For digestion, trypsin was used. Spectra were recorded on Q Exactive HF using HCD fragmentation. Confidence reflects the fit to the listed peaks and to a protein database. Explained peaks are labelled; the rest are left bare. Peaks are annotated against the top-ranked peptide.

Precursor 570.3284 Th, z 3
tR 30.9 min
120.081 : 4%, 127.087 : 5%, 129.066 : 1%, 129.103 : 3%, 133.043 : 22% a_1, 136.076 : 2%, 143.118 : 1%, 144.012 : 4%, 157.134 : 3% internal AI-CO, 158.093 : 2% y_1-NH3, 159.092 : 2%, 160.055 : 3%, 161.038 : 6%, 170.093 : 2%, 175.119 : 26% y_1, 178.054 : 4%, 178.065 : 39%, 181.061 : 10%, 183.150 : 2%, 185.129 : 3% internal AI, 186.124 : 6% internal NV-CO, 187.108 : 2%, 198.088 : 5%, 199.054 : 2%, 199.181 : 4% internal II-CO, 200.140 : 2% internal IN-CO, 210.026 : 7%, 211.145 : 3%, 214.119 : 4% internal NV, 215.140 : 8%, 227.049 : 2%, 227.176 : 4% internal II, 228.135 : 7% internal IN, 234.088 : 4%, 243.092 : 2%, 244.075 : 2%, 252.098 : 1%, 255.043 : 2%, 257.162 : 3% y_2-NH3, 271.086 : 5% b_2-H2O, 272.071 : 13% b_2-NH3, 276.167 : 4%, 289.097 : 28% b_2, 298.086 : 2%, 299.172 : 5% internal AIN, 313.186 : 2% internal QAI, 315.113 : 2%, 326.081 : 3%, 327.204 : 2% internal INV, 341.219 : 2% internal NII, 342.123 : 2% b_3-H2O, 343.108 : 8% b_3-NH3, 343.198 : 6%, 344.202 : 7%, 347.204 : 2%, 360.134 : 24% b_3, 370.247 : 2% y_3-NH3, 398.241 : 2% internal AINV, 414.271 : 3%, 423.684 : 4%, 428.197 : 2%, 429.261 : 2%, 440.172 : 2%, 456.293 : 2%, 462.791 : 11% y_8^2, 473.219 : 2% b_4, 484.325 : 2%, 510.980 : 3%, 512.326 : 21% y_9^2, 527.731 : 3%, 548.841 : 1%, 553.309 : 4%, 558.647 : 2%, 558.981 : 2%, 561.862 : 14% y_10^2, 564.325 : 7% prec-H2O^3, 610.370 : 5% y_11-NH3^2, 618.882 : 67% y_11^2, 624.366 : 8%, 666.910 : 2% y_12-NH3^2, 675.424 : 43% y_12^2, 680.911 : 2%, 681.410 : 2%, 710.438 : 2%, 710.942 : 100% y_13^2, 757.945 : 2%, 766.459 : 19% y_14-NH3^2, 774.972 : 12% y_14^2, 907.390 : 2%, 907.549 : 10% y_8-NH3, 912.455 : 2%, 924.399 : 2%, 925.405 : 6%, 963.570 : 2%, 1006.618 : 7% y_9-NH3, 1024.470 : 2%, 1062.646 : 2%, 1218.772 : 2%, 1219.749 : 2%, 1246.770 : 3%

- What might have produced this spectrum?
  C(+57.02)QAINVVGRPNIIVR [99%]

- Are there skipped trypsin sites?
  Zero missed sites.